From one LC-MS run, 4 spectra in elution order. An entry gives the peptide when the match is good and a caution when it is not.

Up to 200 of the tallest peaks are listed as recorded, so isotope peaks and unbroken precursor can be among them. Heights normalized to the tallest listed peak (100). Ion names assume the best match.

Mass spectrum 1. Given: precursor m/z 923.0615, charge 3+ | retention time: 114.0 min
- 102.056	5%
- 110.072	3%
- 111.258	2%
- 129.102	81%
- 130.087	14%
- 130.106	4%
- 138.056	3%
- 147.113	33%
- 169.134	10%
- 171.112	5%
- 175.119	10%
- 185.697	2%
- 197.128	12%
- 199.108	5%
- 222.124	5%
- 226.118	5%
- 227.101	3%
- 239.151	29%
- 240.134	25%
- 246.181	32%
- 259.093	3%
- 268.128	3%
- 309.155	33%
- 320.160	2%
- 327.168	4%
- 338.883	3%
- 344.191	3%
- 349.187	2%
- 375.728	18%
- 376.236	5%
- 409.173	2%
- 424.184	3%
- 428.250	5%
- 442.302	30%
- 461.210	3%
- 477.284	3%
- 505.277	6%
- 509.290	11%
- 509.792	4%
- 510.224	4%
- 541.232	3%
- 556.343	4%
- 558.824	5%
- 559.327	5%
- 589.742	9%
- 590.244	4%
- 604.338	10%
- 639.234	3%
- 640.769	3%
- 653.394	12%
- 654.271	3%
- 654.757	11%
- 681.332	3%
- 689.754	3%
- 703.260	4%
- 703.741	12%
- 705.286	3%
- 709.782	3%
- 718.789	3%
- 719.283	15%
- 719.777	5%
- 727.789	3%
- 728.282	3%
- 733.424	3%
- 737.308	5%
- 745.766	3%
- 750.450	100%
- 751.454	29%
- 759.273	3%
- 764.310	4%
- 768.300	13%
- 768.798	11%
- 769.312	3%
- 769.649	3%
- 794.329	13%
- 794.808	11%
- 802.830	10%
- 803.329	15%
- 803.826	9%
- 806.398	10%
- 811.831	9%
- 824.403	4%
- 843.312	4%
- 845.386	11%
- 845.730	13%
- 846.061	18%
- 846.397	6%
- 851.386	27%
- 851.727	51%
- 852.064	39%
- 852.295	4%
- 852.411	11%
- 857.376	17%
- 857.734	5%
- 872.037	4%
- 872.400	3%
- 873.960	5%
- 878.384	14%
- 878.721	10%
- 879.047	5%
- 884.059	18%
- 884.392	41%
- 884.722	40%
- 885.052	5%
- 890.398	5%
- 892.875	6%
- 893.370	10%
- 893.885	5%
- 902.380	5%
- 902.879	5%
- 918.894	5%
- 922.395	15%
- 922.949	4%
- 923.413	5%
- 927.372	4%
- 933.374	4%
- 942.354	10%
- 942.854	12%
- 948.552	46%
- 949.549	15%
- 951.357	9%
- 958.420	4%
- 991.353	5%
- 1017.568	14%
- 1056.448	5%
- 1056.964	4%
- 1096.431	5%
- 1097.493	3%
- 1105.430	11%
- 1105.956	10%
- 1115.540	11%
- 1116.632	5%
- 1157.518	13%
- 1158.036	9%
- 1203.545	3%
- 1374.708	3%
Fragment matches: [(147.113, "y1 +K"), (246.181, "y2 +V"), (442.302, "y4 +PV"), (556.343, "y5 +N"), (653.394, "y6 +P"), (750.450, "y7 +P"), (375.728, "y7(2+)"), (948.552, "y9 +PT"), (1115.540, "y10 +S[Phospho]"), (344.191, "b3 +QKS"), (129.102, "y1-H2O"), (130.087, "y1-NH3"), (733.424, "y7-NH3"), (1017.568, "y10-H3PO4"), (509.290, "y10-H3PO4(2+)"), (1116.632, "y11-H3PO4"), (558.824, "y11-H3PO4(2+)"), (1374.708, "y13-H3PO4"), (239.151, "b2-H2O"), (240.134, "b2-NH3"), (327.168, "b3-NH3"), (857.376, "b8-H3PO4"), (541.232, "b10-H3PO4(2+)"), (639.234, "b11-NH3(2+)"), (703.260, "b12-H2O(2+)"), (703.741, "b12-NH3(2+)"), (727.789, "b13-H3PO4(2+)"), (309.155, "int(PPN)"), (505.277, "int(PPNPV)"), (102.056, "immonium E"), (110.072, "immonium H"), (130.106, "y1-H2O M+1"), (509.792, "y10-H3PO4(2+) M+1"), (559.327, "y11-H3PO4(2+) M+1"), (751.454, "y7 M+1"), (949.549, "y9 M+1")]
Sequence: QKSNS[Phospho]QSDSHDEEVS[Phospho]PTPPNPVVK with an M+1 precursor - 65%; alternatively QKSNSQS[Phospho]DSHDEEVS[Phospho]PTPPNPVVK with an M+1 precursor - 15%; alternatively QKSNSQSDS[Phospho]HDEEVS[Phospho]PTPPNPVVK with an M+1 precursor - 10%
Positional isomers that this scan does not fully resolve.
Protein match: cAMP-dependent protein kinase type I-beta regulatory subunit (PRKAR1B, P31321)
Observed mass: 2766.163 Da (M+1 peak)

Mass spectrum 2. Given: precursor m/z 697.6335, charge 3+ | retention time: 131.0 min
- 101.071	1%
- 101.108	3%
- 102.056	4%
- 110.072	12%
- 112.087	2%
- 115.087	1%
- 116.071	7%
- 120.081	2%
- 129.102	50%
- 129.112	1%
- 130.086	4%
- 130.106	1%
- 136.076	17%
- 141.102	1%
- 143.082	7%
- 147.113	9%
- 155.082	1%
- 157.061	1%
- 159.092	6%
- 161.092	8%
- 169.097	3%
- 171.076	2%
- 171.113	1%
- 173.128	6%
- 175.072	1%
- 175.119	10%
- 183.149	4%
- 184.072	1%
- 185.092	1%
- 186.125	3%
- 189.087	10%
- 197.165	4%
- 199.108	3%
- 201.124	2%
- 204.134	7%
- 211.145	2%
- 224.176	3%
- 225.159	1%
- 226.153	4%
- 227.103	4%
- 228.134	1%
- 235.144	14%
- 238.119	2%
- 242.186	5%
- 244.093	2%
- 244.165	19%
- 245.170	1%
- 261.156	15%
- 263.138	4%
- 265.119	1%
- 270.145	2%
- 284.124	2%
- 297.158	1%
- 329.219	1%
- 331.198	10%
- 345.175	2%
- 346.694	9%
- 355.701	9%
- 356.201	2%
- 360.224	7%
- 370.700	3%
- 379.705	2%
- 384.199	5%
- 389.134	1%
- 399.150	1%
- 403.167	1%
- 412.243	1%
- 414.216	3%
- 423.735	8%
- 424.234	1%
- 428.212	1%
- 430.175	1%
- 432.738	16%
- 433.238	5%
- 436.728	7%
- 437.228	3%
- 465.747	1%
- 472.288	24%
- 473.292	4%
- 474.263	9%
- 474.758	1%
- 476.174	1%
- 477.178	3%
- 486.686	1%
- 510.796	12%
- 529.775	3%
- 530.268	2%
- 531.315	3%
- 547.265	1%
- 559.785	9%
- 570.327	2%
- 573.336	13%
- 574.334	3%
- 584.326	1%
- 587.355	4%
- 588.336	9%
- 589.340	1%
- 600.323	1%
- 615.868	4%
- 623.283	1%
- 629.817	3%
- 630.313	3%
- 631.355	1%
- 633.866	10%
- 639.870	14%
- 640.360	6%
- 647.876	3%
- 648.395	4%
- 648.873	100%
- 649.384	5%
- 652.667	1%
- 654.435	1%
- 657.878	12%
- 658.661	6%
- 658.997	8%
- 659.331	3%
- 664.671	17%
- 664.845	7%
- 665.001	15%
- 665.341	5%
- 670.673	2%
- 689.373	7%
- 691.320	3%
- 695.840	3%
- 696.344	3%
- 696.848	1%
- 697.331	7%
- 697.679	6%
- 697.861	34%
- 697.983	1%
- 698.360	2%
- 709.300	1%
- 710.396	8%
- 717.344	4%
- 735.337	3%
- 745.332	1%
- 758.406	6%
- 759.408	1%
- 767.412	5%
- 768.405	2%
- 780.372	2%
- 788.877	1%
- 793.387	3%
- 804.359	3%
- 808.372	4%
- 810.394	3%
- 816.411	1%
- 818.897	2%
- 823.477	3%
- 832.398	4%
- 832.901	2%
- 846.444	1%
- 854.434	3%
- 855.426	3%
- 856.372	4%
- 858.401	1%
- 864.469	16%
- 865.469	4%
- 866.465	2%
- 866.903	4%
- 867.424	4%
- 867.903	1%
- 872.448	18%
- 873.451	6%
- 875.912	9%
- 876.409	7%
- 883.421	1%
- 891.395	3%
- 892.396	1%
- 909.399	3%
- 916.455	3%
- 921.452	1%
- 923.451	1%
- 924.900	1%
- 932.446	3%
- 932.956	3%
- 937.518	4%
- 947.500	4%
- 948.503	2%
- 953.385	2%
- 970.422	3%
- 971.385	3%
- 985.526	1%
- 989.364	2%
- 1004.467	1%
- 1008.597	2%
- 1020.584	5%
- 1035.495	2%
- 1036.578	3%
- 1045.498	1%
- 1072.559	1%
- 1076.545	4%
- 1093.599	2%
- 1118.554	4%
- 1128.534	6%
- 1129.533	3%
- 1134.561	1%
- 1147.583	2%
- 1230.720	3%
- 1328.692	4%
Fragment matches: [(147.113, "y1 +K"), (244.165, "y2 +P"), (331.198, "y3 +S"), (531.315, "y5 +SL"), (588.336, "y6 +G"), (970.422, "y9 +NS[Phospho]T"), (189.087, "b2 +ST"), (129.102, "y1-H2O"), (130.086, "y1-NH3"), (226.153, "y2-H2O"), (570.327, "y6-H2O"), (758.406, "y8-H3PO4"), (379.705, "y8-H3PO4(2+)"), (872.448, "y9-H3PO4"), (436.728, "y9-H3PO4(2+)"), (985.526, "y10-H3PO4"), (1072.559, "y11-H3PO4"), (171.076, "b2-H2O"), (735.337, "b8-H3PO4"), (909.399, "b10-H3PO4"), (989.364, "b10-H2O"), (161.092, "a2"), (101.108, "immonium K"), (110.072, "immonium H"), (130.106, "y1-H2O M+1"), (245.170, "y2 M+1"), (437.228, "y9-H3PO4(2+) M+1"), (589.340, "y6 M+1"), (759.408, "y8-H3PO4 M+1"), (873.451, "y9-H3PO4 M+1")]
Sequence: STPSHGS[Phospho]VSSLNS[Phospho]TGSLSPK with an M+1 precursor - 35%; alternatively STPS[Phospho]HGSVSSLNS[Phospho]TGSLSPK with an M+1 precursor - 25%; alternatively STPSHGSVS[Phospho]SLNS[Phospho]TGSLSPK with an M+1 precursor - 20%; alternatively STPSHGSVSS[Phospho]LNS[Phospho]TGSLSPK with an M+1 precursor - 10%
Positional isomers that this scan does not fully resolve.
Protein match: Epidermal growth factor receptor substrate 15-like 1 (EPS15L1, Q9UBC2)
Observed mass: 2089.879 Da (M+1 peak)

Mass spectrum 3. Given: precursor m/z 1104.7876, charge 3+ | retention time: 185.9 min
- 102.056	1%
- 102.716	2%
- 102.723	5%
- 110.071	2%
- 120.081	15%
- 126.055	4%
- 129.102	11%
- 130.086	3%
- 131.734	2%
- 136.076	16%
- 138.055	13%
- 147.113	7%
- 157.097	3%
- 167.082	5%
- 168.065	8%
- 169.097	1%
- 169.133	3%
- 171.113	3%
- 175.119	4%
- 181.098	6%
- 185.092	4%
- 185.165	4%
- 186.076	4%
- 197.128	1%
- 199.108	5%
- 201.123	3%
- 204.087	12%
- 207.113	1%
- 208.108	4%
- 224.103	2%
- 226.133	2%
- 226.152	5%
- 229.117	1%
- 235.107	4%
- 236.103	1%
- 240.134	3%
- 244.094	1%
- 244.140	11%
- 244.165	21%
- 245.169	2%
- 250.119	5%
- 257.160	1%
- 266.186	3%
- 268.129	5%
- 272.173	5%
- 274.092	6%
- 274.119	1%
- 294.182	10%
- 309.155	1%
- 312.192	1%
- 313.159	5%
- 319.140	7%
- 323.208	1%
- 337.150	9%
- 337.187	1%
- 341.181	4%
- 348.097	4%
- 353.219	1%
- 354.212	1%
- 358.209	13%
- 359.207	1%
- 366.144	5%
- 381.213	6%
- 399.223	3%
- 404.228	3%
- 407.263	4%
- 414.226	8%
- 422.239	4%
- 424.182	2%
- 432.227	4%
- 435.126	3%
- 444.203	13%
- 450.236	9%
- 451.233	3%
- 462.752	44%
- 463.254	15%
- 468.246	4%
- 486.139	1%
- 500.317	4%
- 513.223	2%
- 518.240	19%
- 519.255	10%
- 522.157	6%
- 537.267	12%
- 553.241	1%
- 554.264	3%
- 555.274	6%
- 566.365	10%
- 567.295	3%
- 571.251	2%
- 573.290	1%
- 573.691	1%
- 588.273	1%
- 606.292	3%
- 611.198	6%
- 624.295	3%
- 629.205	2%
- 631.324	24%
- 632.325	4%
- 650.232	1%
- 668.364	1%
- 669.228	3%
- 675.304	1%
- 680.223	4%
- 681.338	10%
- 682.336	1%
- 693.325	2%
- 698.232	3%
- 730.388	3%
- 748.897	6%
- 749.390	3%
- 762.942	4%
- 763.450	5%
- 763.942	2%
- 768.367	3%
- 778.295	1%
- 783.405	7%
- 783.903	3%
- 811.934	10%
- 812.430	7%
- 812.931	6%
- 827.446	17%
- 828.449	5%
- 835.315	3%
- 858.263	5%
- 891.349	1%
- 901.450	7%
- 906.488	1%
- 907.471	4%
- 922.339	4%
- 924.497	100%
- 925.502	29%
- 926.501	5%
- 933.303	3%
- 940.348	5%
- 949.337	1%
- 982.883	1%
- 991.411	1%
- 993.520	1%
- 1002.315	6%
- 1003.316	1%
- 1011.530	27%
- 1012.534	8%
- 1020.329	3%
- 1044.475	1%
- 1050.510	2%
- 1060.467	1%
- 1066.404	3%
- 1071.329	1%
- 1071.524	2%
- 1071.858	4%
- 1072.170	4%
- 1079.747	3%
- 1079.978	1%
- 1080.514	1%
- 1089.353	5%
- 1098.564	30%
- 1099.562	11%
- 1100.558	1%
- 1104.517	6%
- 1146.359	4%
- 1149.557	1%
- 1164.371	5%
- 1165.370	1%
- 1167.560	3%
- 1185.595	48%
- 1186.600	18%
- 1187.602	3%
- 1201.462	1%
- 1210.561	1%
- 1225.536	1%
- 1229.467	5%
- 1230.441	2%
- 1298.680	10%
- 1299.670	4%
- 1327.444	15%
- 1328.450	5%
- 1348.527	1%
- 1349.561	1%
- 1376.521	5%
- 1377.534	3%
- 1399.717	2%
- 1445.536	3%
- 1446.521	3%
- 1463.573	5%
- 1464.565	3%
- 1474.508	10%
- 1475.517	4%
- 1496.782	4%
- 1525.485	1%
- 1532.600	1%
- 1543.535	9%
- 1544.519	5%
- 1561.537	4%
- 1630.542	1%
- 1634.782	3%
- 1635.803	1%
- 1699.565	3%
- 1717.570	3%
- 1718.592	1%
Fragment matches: [(147.113, "y1 +K"), (244.165, "y2 +P"), (358.209, "y3 +N"), (518.240, "y4 +C[Carbamidomethyl]"), (631.324, "y5 +L"), (730.388, "y6 +V"), (827.446, "y7 +P"), (414.226, "y7(2+)"), (924.497, "y8 +P"), (462.752, "y8(2+)"), (1011.530, "y9 +S"), (1098.564, "y10 +S"), (1185.595, "y11 +S"), (1298.680, "y12 +L"), (1399.717, "y13 +T"), (1496.782, "y14 +P"), (748.897, "y14(2+)"), (244.140, "b2 +RS"), (933.303, "b8"), (1020.329, "b9 +S"), (1327.444, "b12 +SGY"), (1474.508, "b13 +F"), (1561.537, "b14 +S"), (129.102, "y1-H2O"), (130.086, "y1-NH3"), (341.181, "y3-NH3"), (907.471, "y8-NH3"), (993.520, "y9-H2O"), (783.405, "y15-H3PO4(2+)"), (226.133, "b2-H2O"), (313.159, "b3-H3PO4"), (444.203, "b4-H3PO4"), (611.198, "b5-H2O"), (698.232, "b6-H2O"), (778.295, "b7-H3PO4"), (858.263, "b7-H2O"), (835.315, "b8-H3PO4"), (1002.315, "b9-H2O"), (1089.353, "b10-H2O"), (1066.404, "b11-H3PO4"), (573.691, "b11-H2O(2+)"), (1229.467, "b12-H3PO4"), (1463.573, "b14-H3PO4"), (1543.535, "b14-H2O"), (1544.519, "b14-NH3"), (1446.521, "a13"), (157.097, "int(SP-CO)"), (167.082, "int(SP-H2O)"), (169.133, "int(PV-CO)"), (171.113, "int(PT-CO)"), (181.098, "int(PT-H2O)"), (185.092, "int(SP)"), (197.128, "int(PV)"), (199.108, "int(PT)"), (201.123, "int(LS)"), (207.113, "int(FS-CO)"), (235.107, "int(FS)"), (294.182, "int(PPV)"), (312.192, "int(PTL)"), (381.213, "int(SPPV)"), (399.223, "int(PTLS)"), (407.263, "int(PPVL)"), (567.295, "int(PPVLC[Carbamidomethyl])"), (573.290, "int(PTLSSS)"), (681.338, "int(PPVLC[Carbamidomethyl]N)"), (120.081, "immonium F"), (136.076, "immonium Y"), (245.169, "y2 M+1"), (463.254, "y8(2+) M+1"), (632.325, "y5 M+1"), (682.336, "int(PPVLC[Carbamidomethyl]N) M+1"), (783.903, "y15-H3PO4(2+) M+1"), (828.449, "y7 M+1"), (925.502, "y8 M+1"), (926.501, "y8 M+2"), (1003.316, "b9-H2O M+1"), (1012.534, "y9 M+1"), (1099.562, "y10 M+1"), (1100.558, "y10 M+2"), (1186.600, "y11 M+1"), (1187.602, "y11 M+2"), (1328.450, "b12 M+1"), (1464.565, "b14-H3PO4 M+1"), (1475.517, "b13 M+1")]
Sequence: RSS[Phospho]MSSC[Carbamidomethyl]GSSGYFSSS[Phospho]PTLSSSPPVLC[Carbamidomethyl]NPK with an M+1 precursor - 70%; alternatively RS[Phospho]SMSSC[Carbamidomethyl]GSSGYFSSS[Phospho]PTLSSSPPVLC[Carbamidomethyl]NPK with an M+1 precursor - 20%
Positional isomers that this scan does not fully resolve.
Protein match: DEP domain-containing mTOR-interacting protein (DEPTOR, Q8TB45)
Observed mass: 3311.341 Da (M+1 peak)

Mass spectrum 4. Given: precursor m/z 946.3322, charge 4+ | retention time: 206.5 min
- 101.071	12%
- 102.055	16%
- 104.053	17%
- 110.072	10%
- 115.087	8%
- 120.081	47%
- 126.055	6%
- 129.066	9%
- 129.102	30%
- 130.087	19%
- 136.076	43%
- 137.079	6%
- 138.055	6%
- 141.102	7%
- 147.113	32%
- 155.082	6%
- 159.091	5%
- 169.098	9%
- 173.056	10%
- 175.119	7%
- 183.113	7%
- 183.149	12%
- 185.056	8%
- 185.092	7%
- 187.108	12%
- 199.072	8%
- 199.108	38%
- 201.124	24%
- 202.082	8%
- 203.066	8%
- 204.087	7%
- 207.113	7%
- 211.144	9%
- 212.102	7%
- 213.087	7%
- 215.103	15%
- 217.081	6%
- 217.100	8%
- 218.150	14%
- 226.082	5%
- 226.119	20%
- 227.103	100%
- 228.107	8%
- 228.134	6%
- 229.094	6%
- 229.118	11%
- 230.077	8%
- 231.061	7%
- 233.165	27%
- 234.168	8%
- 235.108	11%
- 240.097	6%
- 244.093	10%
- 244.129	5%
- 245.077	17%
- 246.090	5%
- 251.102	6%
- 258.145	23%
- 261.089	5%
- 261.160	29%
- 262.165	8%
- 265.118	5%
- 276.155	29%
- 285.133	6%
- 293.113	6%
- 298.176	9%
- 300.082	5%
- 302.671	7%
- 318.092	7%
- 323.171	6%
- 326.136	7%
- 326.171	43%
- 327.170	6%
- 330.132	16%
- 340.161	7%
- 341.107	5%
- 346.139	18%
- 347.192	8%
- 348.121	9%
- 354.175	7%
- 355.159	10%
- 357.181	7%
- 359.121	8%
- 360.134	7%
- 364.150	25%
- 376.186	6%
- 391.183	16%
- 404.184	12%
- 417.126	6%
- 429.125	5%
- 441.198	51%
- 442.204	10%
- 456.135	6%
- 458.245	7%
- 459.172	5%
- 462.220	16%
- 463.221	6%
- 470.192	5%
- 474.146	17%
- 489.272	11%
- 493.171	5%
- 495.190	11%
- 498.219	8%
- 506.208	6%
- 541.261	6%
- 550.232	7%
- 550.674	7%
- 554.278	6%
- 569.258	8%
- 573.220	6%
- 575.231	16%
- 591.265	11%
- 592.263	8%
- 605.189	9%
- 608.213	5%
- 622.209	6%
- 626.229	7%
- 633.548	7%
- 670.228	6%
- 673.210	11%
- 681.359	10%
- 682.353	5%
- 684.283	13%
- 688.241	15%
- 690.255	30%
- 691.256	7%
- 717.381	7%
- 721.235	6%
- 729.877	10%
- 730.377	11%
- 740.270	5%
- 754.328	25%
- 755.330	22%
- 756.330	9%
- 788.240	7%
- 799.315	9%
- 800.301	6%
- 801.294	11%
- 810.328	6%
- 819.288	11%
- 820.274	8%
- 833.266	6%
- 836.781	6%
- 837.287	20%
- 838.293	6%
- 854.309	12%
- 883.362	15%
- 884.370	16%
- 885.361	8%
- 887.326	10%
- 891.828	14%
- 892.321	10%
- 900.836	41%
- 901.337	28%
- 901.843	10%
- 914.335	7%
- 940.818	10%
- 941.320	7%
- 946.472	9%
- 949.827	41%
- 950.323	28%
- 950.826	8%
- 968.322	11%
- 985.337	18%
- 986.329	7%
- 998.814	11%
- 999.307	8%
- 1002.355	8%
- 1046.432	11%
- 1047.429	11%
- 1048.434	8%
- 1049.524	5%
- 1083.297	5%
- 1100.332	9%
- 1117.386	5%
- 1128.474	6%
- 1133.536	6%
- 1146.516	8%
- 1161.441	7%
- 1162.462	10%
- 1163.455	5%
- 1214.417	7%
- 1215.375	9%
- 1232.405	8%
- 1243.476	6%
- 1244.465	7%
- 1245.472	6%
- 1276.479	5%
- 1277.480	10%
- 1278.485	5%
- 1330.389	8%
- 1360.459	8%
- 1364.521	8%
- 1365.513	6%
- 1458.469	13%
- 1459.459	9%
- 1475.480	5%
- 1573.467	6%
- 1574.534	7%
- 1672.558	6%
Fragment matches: [(147.113, "y1 +K"), (276.155, "y2 +E"), (391.183, "y3 +D"), (506.208, "y4 +D"), (673.210, "y5 +S[Phospho]"), (788.240, "y6 +D"), (1083.297, "y8 +S[Phospho]Q"), (998.814, "y17(2+)"), (235.108, "b2 +FS"), (364.150, "b3 +E"), (495.190, "b4 +M"), (626.229, "b5 +M"), (740.270, "b6 +N"), (854.309, "b7 +N"), (1214.417, "b11"), (129.102, "y1-H2O"), (130.087, "y1-NH3"), (258.145, "y2-H2O"), (575.231, "y5-H3PO4"), (690.255, "y6-H3PO4"), (1100.332, "y9-H3PO4"), (550.674, "y9-H3PO4(2+)"), (1215.375, "y10-H3PO4"), (1330.389, "y11-H3PO4"), (1573.467, "y14-H3PO4"), (836.781, "y15-H3PO4(2+)"), (949.827, "y17-H3PO4(2+)"), (217.100, "b2-H2O"), (346.139, "b3-H2O"), (608.213, "b5-H2O"), (837.287, "b7-NH3"), (968.322, "b8-NH3"), (207.113, "a2"), (230.077, "int(GGD)"), (244.093, "int(DGA)"), (246.090, "int(MGG)"), (326.171, "int(DLP)"), (330.132, "int(DVD)"), (348.121, "int(SEM)"), (359.121, "int(GGDE)"), (360.134, "int(MNN)"), (417.126, "int(GDED)"), (441.198, "int(PEVD)"), (459.172, "int(DEDV)"), (498.219, "int(PEVDG)"), (569.258, "int(PEVDGA)"), (101.071, "immonium Q"), (102.055, "immonium E"), (104.053, "immonium M"), (120.081, "immonium F"), (442.204, "int(PEVD) M+1"), (691.256, "y6-H3PO4 M+1"), (838.293, "b7-NH3 M+1"), (950.323, "y17-H3PO4(2+) M+1"), (950.826, "y17-H3PO4(2+) M+2"), (999.307, "y17(2+) M+1")]
Sequence: FSEMMNNMGGDEDVDLPEVDGADDDS[Phospho]QDS[Phospho]DDEK with an M+1 precursor - 90%
Protein match: Prostaglandin E synthase 3 (PTGES3, Q15185)
Observed mass: 3781.300 Da (M+1 peak)

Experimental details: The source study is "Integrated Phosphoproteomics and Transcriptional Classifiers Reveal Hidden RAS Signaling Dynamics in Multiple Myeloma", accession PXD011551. Sample from Homo sapiens. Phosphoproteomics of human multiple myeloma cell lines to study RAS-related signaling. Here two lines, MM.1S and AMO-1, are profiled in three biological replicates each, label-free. Sample conditions: health: multiple myeloma; strain: MM.1S; extract: phosphopeptide enrichment (Fe3+-IMAC). Proteins were proteolysed with trypsin. Fragmentation was carried out by HCD, with Q Exactive Plus as the instrument.